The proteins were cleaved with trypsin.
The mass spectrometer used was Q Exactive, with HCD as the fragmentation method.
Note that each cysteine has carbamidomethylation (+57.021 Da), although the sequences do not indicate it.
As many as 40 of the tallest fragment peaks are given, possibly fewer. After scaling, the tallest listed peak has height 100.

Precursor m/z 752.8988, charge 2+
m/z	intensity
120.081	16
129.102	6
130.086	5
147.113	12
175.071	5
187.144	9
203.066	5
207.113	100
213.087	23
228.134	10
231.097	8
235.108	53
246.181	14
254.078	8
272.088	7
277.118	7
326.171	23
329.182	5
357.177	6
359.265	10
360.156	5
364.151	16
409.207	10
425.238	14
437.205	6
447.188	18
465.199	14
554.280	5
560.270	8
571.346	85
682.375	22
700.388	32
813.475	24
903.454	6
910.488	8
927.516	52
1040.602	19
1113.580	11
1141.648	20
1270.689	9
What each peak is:
y1 +K: 147.113
y2 +V: 246.181
y3 +I: 359.265
y5 +PD: 571.346
y6 +E: 700.388
y7 +I: 813.475
y8 +N: 927.516
y9 +L: 1040.602
y10 +T: 1141.648
y11 +E: 1270.689
b2 +SF: 235.108
b3 +E: 364.151
b4 +T: 465.199
y1-H2O: 129.102
y1-NH3: 130.086
y6-H2O: 682.375
y8-NH3: 910.488
b4-H2O: 447.188
b5-H2O: 560.270
a2: 207.113
a4: 437.205
int. PD: 213.087
int. LN: 228.134
int. ET: 231.097
int. FE: 277.118
int. PDI: 326.171
int. TLN: 329.182
int. NIE: 357.177
int. PDIV: 425.238
immonium F: 120.081
Best match: SFETLNIEPDIVK [secure, 99%]
Mods: none
Elemental formula: C68H109N15O23
Calculated mass: 1503.7821 Da
Precursor error: +0.6 ppm
Intensity explained: 90%
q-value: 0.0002
Neutral mass: 1503.783 Da